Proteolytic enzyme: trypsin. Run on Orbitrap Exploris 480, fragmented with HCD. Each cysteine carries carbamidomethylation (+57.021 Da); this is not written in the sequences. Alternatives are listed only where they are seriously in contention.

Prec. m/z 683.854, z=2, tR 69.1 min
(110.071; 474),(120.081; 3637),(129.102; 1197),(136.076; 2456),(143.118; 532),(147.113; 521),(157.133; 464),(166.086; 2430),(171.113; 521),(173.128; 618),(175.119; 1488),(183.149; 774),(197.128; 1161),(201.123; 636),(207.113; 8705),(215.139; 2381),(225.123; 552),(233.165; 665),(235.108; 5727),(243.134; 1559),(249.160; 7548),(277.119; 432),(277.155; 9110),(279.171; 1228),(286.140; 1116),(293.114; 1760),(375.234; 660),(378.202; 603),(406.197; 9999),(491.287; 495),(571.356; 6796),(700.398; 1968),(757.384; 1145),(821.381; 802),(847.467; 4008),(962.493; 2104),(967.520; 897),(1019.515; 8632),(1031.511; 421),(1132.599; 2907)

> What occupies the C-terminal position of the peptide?
It is arginine (R).

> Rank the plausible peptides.
1. SFLGDFEPVSIR (firm)

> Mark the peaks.
y(1) +R at 175.12; y(3) +SI at 375.23; y(5) +PV at 571.36; y(6) +E at 700.40; y(7) +F at 847.47; y(8) +D at 962.49; y(9) +G at 1019.52; y(10) +L at 1132.60; b(2) +SF at 235.11; a(2) at 207.11; LG-CO internal at 143.12; LG internal at 171.11; SI-CO internal at 173.13; PV internal at 197.13; SI internal at 201.12; FE internal at 277.12; LGD internal at 286.14; imm(F) at 120.08

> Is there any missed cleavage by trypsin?
No missed sites.

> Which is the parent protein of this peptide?
Stage 0 sporulation protein (GQ588_00860, A0A857DET4), residues 169 to 180.

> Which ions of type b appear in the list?
b2.

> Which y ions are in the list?
y1, y3, y5, y6, y7, y8, y9 and y10.